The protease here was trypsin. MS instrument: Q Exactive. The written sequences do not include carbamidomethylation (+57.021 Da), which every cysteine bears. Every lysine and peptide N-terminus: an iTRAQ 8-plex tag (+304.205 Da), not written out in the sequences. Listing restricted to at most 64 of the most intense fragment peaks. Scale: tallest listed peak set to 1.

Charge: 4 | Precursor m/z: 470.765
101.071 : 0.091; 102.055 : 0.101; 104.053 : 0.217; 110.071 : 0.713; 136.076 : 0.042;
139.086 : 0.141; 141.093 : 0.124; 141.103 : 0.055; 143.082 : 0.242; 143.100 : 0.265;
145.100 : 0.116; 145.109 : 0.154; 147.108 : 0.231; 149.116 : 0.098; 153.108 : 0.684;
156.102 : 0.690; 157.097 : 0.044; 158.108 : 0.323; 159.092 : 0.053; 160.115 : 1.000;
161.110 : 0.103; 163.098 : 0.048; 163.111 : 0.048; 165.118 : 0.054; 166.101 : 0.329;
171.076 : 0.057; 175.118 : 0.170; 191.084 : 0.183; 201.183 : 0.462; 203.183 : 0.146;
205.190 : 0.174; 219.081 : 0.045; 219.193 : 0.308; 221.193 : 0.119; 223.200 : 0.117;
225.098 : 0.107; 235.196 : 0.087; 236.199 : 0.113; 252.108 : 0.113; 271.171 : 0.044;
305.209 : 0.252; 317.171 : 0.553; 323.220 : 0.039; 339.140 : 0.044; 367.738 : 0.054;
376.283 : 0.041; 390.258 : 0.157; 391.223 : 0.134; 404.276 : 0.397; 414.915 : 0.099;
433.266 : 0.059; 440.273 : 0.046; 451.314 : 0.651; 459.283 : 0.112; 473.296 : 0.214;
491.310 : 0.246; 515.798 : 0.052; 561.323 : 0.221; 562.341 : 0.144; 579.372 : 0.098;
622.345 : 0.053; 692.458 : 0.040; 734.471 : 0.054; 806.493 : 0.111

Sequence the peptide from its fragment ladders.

Charge 4+ and m/z 470.765 put the neutral mass of the precursor at 1879.031 Da.

y ladder, read from the C-terminal end, beginning with water plus a proton (19.018):
y1 451.314: +432.296 = K(+304.21)
y2 579.372: +128.058 = Q
y3 692.458: +113.086 = L/I
y4 806.493: +114.035 = N
MH+ minus the last y ion: 1073.55 = residues left unassigned

In the b series, reading runs from the N-terminus and begins at a proton (1.007):
b1 404.276: +403.269 = V with the terminal +304.21
b2 491.310: +87.034 = S
b3 622.345: +131.035 = M

Across the two ladders, b 622.345 to the complement of y 806.493: 452.21 = residues left unassigned

What the steps support is VSM[gap 452.21]NLQK; they leave the rest open. Mass does not tell L from I, so L stands for either.

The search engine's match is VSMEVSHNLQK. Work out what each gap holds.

452.21 = EVSH (calculated 452.202)
Its calculated mass is 1879.045 Da, and the precursor gives 1879.031.

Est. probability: 99%
Interpreted peaks: Imm-Q 101.071 | Imm-E 102.055 | Imm-M 104.053 | Imm-H 110.071 | whole tag 305.209 | int SHN 339.140 | a1 376.283 | b1 404.276 | y1 451.314 | b2-H2O 473.296 | b2 491.310 | y6++ 515.798 | y2-NH3 562.341 | y2 579.372 | b3 622.345 | y3 692.458 | y4 806.493